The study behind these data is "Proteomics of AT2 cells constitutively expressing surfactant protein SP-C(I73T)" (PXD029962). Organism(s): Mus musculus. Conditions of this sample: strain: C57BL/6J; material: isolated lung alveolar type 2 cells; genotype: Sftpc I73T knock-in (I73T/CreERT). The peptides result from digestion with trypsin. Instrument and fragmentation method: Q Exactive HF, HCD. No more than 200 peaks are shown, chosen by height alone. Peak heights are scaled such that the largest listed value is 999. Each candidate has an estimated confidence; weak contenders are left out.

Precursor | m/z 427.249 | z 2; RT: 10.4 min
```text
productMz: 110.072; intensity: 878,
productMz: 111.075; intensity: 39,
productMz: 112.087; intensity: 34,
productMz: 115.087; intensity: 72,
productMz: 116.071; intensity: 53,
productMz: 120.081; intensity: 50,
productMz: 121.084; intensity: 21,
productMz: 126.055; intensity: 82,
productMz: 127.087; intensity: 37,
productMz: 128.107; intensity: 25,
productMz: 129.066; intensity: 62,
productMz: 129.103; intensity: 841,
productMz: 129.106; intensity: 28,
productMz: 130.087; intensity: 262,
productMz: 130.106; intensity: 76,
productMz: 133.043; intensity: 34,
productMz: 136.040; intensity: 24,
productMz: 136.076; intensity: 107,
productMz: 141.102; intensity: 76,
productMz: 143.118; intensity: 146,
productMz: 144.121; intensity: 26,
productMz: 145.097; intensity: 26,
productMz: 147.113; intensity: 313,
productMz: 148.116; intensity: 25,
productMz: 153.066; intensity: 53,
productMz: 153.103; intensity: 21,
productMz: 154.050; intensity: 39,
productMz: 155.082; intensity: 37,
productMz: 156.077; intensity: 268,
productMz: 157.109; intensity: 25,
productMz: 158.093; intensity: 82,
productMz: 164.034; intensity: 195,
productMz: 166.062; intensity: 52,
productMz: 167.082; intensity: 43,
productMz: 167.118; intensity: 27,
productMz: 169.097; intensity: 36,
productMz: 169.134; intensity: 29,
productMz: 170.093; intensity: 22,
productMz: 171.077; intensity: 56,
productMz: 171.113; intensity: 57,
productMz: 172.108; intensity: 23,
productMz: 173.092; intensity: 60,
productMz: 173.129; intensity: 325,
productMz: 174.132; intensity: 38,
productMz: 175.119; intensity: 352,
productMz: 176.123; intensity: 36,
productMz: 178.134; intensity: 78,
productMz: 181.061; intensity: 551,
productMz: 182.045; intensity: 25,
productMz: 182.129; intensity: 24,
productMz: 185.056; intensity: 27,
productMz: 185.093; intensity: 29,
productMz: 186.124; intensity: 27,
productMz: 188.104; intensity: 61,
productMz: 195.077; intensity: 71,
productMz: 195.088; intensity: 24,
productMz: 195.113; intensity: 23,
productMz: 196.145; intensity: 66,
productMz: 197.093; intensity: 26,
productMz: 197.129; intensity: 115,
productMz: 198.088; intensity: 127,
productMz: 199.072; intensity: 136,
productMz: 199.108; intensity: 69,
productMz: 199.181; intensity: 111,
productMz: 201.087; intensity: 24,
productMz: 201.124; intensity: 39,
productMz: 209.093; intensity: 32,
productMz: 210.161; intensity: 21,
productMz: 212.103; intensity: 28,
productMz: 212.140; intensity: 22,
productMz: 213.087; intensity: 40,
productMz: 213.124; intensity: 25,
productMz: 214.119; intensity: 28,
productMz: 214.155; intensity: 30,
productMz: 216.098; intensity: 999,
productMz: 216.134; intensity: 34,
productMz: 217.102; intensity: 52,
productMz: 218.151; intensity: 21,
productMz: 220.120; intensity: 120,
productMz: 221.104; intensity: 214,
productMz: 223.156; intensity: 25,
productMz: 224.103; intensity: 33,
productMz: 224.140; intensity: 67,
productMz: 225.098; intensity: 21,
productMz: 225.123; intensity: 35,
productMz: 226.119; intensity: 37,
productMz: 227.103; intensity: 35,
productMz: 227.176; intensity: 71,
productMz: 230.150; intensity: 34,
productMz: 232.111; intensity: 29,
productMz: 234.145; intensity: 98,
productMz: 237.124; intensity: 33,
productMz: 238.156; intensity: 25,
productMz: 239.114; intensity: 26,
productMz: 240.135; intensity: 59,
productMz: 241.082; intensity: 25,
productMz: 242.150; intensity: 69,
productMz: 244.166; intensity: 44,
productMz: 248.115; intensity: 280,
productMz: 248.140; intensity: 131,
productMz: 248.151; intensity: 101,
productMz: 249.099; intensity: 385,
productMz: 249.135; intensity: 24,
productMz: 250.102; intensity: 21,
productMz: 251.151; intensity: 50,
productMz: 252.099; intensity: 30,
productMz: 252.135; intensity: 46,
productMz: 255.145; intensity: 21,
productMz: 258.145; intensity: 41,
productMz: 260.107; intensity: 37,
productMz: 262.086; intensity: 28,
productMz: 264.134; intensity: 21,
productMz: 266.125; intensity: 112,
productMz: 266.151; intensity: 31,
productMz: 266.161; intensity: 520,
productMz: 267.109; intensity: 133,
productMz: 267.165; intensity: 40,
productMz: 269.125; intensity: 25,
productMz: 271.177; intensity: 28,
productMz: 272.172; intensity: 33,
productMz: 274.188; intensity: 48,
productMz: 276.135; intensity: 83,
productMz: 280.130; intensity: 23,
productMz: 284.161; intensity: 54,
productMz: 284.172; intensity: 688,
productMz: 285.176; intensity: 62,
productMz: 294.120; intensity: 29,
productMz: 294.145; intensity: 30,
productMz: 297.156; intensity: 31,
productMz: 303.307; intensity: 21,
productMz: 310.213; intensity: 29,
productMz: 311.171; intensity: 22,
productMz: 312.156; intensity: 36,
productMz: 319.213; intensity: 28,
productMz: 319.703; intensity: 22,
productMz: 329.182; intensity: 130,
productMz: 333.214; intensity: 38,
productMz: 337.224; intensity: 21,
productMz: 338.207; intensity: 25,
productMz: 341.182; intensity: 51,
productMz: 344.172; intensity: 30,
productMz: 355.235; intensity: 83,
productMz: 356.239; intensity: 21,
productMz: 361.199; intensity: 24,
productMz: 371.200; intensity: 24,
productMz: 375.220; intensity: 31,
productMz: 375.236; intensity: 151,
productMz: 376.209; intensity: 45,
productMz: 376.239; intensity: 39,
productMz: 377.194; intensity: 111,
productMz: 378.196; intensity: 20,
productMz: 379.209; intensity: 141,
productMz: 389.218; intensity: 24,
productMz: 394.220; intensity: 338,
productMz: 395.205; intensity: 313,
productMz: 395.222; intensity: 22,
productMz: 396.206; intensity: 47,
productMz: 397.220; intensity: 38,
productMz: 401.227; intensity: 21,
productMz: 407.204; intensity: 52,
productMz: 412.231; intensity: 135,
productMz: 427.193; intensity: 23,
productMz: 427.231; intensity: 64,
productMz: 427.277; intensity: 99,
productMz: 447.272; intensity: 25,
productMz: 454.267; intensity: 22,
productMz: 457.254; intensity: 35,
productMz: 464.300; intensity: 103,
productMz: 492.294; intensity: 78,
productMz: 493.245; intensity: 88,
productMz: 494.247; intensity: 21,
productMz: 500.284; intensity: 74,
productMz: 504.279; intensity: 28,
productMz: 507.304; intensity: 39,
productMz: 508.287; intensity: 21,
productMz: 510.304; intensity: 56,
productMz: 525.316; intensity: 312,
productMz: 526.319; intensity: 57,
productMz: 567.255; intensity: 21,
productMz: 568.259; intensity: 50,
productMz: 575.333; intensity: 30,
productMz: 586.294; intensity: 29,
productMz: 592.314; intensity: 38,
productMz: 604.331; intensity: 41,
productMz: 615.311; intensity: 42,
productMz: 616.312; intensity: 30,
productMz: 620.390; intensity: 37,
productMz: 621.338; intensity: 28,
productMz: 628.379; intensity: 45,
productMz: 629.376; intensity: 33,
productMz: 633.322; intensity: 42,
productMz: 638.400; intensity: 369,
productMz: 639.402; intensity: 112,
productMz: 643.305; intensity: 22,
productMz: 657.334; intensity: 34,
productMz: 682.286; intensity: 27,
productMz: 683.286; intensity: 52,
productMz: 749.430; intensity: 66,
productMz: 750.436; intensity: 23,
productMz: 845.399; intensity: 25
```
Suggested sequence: SQLIQHK
Confidence: secure, 99%
Other possibilities: none in contention
Mods: none | Formula: C37H64N12O11 | Monoisotopic mass: 852.4818 Da | Cleavages seen: 5 of 6 | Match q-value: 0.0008 | Protein match: Mucin-1 (Muc1, Q02496) | Location: 495-501 | Species: Mus musculus | Measured neutral mass: 852.483 Da | Residues whose order the peaks leave open: S1-Q2
What each peak is: 110.072 H immonium, 111.075 H immonium iso1, 129.103 y1-H2O, 130.087 y1-NH3, 130.106 y1-H2O iso1, 147.113 y1, 148.116 y1 iso1, 188.104 a2, 198.088 b2-H2O, 199.072 b2-NH3, 216.098 b2, 217.102 b2 iso1, 266.161 y2-H2O, 267.165 y2-H2O iso1, 284.172 y2, 285.176 y2 iso1, 311.171 b3-H2O, 312.156 b3-NH3, 319.703 y5 2+, 329.182 b3, 355.235 internal QLI, 356.239 internal QLI iso1, 375.220 y6-NH3 2+, 379.209 internal IQH, 394.220 y3-H2O, 395.205 y3-NH3, 395.222 y3-H2O iso1, 396.206 y3-NH3 iso1, 412.231 y3, 492.294 internal LIQH, 507.304 y4-H2O, 508.287 y4-NH3, 525.316 y4, 526.319 y4 iso1, 638.400 y5, 639.402 y5 iso1, 749.430 y6-NH3, 750.436 y6-NH3 iso1